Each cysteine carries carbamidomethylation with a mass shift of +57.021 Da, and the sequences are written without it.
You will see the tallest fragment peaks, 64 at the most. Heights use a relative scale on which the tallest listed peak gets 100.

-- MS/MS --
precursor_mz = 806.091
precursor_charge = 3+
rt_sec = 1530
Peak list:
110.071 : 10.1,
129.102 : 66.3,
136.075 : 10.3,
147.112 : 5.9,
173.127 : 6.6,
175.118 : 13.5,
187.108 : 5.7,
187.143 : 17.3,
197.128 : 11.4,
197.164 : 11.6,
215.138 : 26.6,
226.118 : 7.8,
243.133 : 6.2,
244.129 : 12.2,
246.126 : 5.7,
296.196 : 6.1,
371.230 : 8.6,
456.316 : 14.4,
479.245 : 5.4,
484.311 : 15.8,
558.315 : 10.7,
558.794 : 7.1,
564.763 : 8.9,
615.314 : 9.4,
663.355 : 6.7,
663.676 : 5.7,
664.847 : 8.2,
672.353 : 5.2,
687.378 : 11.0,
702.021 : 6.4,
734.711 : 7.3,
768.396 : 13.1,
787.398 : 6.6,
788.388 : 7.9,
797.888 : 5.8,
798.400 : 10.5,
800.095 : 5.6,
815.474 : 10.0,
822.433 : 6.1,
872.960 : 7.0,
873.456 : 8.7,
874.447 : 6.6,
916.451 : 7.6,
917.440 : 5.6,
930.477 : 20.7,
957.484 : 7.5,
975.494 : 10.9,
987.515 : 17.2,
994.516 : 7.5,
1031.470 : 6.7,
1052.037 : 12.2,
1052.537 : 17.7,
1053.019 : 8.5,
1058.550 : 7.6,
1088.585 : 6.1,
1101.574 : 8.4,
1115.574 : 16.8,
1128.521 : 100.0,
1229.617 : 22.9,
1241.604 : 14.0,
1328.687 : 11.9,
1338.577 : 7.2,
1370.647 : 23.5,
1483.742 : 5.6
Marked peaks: no assignments
Suggested sequence: unidentified
Measured neutral mass: 2415.251 Da

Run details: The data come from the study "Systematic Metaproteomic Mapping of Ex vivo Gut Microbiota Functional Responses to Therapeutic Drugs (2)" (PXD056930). enzyme=trypsin. For these measurements the instrument was Orbitrap Exploris 480 and fragmentation was done by HCD.